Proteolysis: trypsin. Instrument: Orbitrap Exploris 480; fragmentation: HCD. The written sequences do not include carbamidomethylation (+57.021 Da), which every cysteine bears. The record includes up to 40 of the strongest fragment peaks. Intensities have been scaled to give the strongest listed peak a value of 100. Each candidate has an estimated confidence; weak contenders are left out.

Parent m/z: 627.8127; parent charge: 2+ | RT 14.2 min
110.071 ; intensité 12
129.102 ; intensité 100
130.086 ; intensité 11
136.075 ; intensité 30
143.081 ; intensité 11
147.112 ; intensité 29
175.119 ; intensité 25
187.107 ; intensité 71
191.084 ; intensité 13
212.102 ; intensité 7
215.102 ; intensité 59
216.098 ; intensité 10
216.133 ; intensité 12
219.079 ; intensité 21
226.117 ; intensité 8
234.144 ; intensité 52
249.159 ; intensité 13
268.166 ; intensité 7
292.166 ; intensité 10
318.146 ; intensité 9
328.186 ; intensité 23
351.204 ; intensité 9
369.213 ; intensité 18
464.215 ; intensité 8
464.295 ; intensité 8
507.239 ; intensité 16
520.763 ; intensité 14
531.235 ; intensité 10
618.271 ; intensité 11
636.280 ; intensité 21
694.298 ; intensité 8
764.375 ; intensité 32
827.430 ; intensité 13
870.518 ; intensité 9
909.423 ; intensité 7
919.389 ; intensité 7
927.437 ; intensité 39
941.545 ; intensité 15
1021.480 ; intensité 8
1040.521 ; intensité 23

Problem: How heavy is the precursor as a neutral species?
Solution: In daltons, 1253.611, from (m/z − 1.00728) × 2.

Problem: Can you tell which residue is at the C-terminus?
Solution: Residue: lysine (K).

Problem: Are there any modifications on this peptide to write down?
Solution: Modifications to report: none.

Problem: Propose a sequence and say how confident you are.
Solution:
  DVLYKETGDSK	firm, 99%

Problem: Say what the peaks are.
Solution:
129.10 y1-H2O
187.11 a2
215.10 b2
234.14 y2
927.44 y8
764.38 y7
136.08 imm(Y)
147.11 y1
328.19 b3
1040.52 y9
636.28 y6
507.24 y5
520.76 y9++
216.13 y2-H2O
618.27 y6-H2O
130.09 y1-NH3
292.17 int. YK
1021.48 b9
909.42 y8-H2O

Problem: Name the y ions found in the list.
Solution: y1, y2, y5, y6, y7, y8 and y9.

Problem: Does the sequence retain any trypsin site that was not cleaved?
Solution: 1 altogether: after K5.